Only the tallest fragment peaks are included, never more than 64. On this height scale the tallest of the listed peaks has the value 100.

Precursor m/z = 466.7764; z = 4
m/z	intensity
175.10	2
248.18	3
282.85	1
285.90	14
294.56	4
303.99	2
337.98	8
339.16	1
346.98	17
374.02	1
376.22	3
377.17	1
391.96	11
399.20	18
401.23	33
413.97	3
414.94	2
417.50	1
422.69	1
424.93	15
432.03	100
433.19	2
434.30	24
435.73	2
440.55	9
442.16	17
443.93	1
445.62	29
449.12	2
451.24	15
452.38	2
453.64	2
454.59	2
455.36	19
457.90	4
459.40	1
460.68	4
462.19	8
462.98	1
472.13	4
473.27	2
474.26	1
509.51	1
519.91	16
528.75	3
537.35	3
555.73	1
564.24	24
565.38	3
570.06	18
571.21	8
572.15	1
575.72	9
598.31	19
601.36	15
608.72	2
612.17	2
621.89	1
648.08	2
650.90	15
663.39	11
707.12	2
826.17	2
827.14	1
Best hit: (tmt)-K(tmt)QGHEYVILYR 0.99
Mods: a TMT 6/10/11-plex tag on the N-terminus and a TMT 6/10/11-plex tag on K1
Chemical formula: C81[13C]8H140N20[15N]2O21
Calculated monoisotopic mass: 1863.0772 Da
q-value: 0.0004
Order taken from the database: K1-Q2, G3-H4, Y10-R11
Assignments:
175.10	2	unknown
248.18	3	unknown
282.85	1	unknown
285.90	14	unknown
294.56	4	unknown
303.99	2	unknown
337.98	8	y2
339.16	1	unknown
346.98	17	b5^3+
374.02	1	unknown
376.22	3	unknown
377.17	1	unknown
391.96	11	unknown
399.20	18	unknown
401.23	33	b6^3+
413.97	3	y6^2+
414.94	2	unknown
417.50	1	unknown
422.69	1	unknown
424.93	15	unknown
432.03	100	unknown
433.19	2	unknown
434.30	24	b7^3+ or y3-NH3
435.73	2	unknown
440.55	9	unknown
442.16	17	unknown
443.93	1	unknown
445.62	29	unknown
449.12	2	unknown
451.24	15	y3
452.38	2	y3 13C
453.64	2	unknown
454.59	2	unknown
455.36	19	b4^2+
457.90	4	unknown
459.40	1	unknown
460.68	4	unknown
462.19	8	precursor-H2O^4+
462.98	1	unknown
472.13	4	unknown
473.27	2	unknown
474.26	1	unknown
509.51	1	unknown
519.91	16	b5^2+
528.75	3	unknown
537.35	3	unknown
555.73	1	unknown
564.24	24	y4
565.38	3	y4 13C
570.06	18	unknown
571.21	8	unknown
572.15	1	unknown
575.72	9	y9^2+
598.31	19	unknown
601.36	15	b6^2+
608.72	2	unknown
612.17	2	unknown
621.89	1	unknown
648.08	2	unknown
650.90	15	b7^2+
663.39	11	y5
707.12	2	unknown
826.17	2	unknown
827.14	1	unknown

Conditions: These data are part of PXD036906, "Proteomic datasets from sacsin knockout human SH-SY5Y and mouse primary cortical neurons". Sample organism: Mus musculus. Peptides were generated by digestion with trypsin. Fragmentation used: CID. Fragment m/z values are accurate only to about 0.5.